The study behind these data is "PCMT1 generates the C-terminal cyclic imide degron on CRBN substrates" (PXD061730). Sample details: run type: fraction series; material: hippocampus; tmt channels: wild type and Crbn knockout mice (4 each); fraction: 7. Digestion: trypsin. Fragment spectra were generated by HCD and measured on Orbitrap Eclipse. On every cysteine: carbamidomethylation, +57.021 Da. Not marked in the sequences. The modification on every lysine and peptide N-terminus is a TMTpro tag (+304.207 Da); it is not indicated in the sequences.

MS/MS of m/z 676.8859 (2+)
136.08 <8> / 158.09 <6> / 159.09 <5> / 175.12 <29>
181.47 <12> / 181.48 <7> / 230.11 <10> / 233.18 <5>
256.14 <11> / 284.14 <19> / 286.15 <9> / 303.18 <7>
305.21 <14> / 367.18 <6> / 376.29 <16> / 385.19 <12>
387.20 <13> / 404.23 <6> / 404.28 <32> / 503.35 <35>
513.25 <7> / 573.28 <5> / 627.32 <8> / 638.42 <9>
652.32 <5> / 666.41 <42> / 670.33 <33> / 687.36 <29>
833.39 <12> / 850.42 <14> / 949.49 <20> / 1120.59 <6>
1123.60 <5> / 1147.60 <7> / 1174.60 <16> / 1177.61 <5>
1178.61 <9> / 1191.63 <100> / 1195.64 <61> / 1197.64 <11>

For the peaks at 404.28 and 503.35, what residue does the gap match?
For a gap of 99.07, the match is valine (V), with residue mass 99.07.

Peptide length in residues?
It has 8 residues.

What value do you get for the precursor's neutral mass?
First m/z − 1.00728, then × 2: 1351.757 Da.

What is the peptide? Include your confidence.
VVYPWTQR
Posterior probability: 99%
Close rivals: -

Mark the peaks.
666.41 (b3), 503.35 (b2), 670.33 (y5-NH3), 404.28 (b1), 175.12 (y1), 687.36 (y5), 949.49 (y7), 284.14 (int. PW), 376.29 (a1), 850.42 (y6), 305.21 (whole tag), 387.20 (y3-NH3), 833.39 (y6-NH3), 385.19 (int. PWT), 256.14 (int. PW-CO), 230.11 (int. TQ), 638.42 (a3), 286.15 (y2-NH3), 136.08 (imm Y), 303.18 (y2), 513.25 (int. PWTQ), 158.09 (y1-NH3), 367.18 (int. PWT-H2O), 404.23 (y3), 573.28 (y4-NH3), 159.09 (imm W)